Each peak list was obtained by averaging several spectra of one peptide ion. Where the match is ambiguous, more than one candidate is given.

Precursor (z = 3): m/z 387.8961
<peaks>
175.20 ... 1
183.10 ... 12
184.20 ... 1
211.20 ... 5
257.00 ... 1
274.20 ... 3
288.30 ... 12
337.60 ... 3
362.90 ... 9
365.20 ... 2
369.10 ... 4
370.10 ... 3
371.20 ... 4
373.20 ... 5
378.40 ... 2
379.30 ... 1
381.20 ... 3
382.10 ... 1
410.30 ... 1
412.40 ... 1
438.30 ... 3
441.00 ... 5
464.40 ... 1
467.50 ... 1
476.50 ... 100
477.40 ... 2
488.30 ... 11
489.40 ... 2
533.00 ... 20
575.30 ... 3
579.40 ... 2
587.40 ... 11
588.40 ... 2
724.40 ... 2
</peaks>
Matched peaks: 274.20: y2+ +VR, 373.20: y3+ +V, 488.30: y4+ +D, 587.40: y5+ +V, 724.40: y6+ +H, 362.90: y6++, 441.00: y8++ +GV, 476.50: y9++ +A, 533.00: y10++ +I, 211.20: b2+ +PI, 438.30: b5+ +AGV, 575.30: b6+ +H, 288.30: b6++, 183.10: a2+, 489.40: y4+ 13C, 588.40: y5+ 13C
Rank 1: PIAGVHVDVVR (0.99)
Mods: none
Formula: C52H88N16O14
Cleavages seen: 8 of 10
Organism: Schizosaccharomyces pombe

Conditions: In terms of species, the sample is from Schizosaccharomyces pombe. Peptide fragmentation: CID. The fragment scans are low resolution (about ±0.5 m/z).